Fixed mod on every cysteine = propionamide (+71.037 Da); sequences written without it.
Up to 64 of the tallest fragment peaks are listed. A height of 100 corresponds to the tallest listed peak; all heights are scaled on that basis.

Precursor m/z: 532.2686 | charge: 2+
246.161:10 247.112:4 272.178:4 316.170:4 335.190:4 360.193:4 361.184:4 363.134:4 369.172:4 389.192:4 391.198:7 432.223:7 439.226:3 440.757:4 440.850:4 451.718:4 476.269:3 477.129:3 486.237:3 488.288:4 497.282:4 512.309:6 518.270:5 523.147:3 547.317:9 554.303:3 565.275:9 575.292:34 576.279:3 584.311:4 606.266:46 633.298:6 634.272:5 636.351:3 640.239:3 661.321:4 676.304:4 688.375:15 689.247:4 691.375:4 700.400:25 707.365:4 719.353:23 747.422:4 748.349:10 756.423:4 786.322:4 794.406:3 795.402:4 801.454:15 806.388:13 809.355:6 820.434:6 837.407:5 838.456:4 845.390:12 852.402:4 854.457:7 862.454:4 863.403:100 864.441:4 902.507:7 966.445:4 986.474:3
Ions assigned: 246.161 -> y2; 361.184 -> y3; 432.223 -> y4; 606.266 -> y5; 719.353 -> y6; 806.388 -> y7; 863.403 -> y8; 845.390 -> y8-18
Suggested sequence: SIGSLCADAR
Estimated confidence: 0.99
Modified residues: only the fixed ones
Chemical formula: C42H74N14O16S
Calculated mass: 1062.5128 Da
Protein: Myelin proteolipid protein (PLP1, P60201)
Residues: 196-205
Species: Homo sapiens
Neutral mass: 1062.523 Da
Cleavage: one end was not made by the enzyme

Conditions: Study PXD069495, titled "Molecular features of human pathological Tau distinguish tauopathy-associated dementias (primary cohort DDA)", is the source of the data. The analysed material came from Homo sapiens. Sample details: material: cerebral cortex; clinical group: Alzheimer disease; extract: sarkosyl-insoluble fraction. The protease used was trypsin. For these measurements the instrument was timsTOF Pro.